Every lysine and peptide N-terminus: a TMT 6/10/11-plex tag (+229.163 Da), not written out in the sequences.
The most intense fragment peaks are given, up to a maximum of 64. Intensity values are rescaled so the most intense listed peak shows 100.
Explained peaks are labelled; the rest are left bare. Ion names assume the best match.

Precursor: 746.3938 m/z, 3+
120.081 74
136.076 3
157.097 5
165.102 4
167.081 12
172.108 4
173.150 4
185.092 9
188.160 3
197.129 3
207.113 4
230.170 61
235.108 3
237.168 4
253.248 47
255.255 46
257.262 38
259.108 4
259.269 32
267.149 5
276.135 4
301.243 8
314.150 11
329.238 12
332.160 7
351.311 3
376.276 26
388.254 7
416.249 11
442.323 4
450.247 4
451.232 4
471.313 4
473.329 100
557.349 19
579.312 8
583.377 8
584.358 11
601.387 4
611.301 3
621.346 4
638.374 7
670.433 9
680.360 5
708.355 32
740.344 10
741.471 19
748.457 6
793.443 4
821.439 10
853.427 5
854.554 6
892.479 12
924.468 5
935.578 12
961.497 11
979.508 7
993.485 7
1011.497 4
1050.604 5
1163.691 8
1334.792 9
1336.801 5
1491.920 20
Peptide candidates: unidentified

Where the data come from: The origin of the sample is Lathyrus oleraceus subsp. oleraceus. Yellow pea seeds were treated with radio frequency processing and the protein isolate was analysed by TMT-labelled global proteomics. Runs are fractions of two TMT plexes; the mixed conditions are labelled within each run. Conditions of this sample: material: seed protein isolate. Digestion: trypsin. Spectra from Q Exactive.